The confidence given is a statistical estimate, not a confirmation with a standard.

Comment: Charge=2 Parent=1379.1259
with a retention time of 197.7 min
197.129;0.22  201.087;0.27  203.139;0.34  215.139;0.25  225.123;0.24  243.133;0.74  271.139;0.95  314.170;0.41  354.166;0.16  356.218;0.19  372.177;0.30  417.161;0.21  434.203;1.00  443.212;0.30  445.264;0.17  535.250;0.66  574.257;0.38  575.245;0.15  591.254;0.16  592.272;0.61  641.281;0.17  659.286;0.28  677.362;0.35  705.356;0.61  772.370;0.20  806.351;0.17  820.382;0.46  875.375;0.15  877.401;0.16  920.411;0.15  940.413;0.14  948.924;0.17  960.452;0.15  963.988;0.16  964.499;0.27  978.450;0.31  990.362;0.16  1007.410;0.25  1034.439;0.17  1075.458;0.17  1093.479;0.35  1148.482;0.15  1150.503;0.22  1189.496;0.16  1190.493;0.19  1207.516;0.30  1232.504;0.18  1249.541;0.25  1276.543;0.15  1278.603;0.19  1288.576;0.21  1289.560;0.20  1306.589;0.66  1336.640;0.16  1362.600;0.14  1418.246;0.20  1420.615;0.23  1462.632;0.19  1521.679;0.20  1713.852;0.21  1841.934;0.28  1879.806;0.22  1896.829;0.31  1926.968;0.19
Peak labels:
int. EA: 201.087
y2: 203.139
int. EL-CO: 215.139
int. EL-H2O: 225.123
int. EL: 243.133
b2: 271.139
y3-H2O: 314.170
int. ELE-H2O: 354.166
int. LEL: 356.218
int. ELE: 372.177
int. SEAE: 417.161
b3: 434.203
int. EAEL: 443.212
y4: 445.264
b4: 535.250
b5-H2O: 574.257
b5-NH3: 575.245
b5: 592.272
a6: 677.362
b6: 705.356
b7: 820.382
b8: 877.401
b9: 978.450
b10-H2O: 1075.458
b10: 1093.479
b11: 1150.503
b12-NH3: 1190.493
b12: 1207.516
b13-H2O: 1288.576
b13-NH3: 1289.560
b13: 1306.589
b15: 1521.679
b18-NH3: 1879.806
b18: 1896.829
Hits:
  (+57.02)-VNYTGIDGTDGGVNTNNFSEAELELA (more likely than not)
Observed mass: 2756.237 Da

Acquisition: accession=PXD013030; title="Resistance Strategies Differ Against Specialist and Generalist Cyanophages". The sample: organism: Synechococcus; treatment: uninfected. The enzyme used for digestion was trypsin. For these measurements the instrument was Q Exactive and fragmentation was done by HCD.